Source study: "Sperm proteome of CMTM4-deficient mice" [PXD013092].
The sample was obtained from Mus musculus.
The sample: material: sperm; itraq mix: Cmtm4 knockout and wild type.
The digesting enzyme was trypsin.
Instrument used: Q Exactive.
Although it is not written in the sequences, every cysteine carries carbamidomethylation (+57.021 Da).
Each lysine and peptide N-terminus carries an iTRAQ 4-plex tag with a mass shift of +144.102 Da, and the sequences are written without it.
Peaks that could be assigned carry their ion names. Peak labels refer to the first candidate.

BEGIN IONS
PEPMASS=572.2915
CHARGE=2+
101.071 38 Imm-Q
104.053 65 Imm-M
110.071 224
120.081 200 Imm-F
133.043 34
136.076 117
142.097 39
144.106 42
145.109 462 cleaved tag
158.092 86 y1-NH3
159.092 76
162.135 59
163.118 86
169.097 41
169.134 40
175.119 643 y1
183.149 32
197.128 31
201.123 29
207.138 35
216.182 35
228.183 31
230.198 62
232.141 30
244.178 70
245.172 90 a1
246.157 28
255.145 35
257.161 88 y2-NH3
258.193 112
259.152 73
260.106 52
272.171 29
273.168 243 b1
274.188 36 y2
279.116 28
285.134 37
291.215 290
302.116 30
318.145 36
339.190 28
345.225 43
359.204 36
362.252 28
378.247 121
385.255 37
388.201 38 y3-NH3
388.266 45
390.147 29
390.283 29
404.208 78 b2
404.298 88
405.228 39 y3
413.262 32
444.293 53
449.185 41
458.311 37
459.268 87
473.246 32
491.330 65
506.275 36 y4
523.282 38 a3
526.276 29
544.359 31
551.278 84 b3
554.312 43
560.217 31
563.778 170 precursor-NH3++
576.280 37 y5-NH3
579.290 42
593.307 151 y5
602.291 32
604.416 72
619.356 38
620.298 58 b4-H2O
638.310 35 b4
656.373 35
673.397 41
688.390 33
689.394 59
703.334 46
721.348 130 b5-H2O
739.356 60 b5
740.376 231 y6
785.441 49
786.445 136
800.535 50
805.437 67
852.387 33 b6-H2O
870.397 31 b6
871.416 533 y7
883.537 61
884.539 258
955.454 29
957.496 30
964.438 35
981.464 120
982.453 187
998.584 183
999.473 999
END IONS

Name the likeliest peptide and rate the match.
QMFSTMVR
Estimated probability: 0.99

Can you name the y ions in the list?
y1, y2, y3, y4, y5, y6 and y7.